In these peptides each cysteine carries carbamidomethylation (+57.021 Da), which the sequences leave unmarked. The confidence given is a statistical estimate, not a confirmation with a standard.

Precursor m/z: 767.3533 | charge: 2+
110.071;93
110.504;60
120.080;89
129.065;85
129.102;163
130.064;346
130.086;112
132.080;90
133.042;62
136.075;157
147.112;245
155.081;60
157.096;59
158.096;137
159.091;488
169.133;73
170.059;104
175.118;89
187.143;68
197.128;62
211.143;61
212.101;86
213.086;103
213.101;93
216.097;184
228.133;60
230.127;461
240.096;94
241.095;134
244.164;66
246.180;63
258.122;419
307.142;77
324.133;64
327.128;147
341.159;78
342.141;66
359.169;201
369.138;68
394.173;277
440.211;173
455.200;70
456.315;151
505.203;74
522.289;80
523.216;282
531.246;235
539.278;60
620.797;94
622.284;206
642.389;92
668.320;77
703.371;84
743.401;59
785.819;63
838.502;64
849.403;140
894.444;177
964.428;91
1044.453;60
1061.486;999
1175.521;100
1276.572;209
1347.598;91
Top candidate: WATNPDNLVESCK (prob. 0.99)
PTMs: only the fixed ones; Molecular formula: C65H100N18O23S; Precursor mass error: -0.6 ppm; Matched intensity: 66%; Bonds covered: 11 of 12; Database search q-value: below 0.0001; Species: Sparus aurata; Stretches of unproven order: N7-L8
Labelled peaks: 147.112 = y1, 307.142 = y2, 394.173 = y3, 523.216 = y4, 622.284 = y5, 849.403 = y7, 964.428 = y8, 1061.486 = y9, 531.246 = y9^2, 1175.521 = y10, 1276.572 = y11, 1347.598 = y12, 258.122 = b2, 359.169 = b3, 129.102 = y1-H2O, 130.086 = y1-NH3, 505.203 = y4-H2O, 1044.453 = y9-NH3, 341.159 = b3-H2O, 455.200 = b4-H2O, 230.127 = a2, 212.101 = int(NP), 213.086 = int(PD), 216.097 = int(TN), 228.133 = int(NL), 327.128 = int(NPD), 440.211 = int(PDNL), 539.278 = int(PDNLV), 668.320 = int(PDNLVE), 133.042 = immonium C(cam), 159.091 = immonium W

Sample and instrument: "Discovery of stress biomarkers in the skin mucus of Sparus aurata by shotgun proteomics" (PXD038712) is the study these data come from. The sample originates from Sparus aurata. Gilthead seabream were exposed to mild and more intense levels of different stressors (overcrowding, repeated net-handling, hypoxia) in triplicate tanks, with four fish per tank sampled. Skin mucus proteomes were profiled by shotgun proteomics to find minimally invasive stress biomarkers and stress-related pathway changes. Recorded for this sample: material: skin mucus; treatment: hypoxia. Proteins were cut into peptides with trypsin. The spectra were recorded on Q Exactive.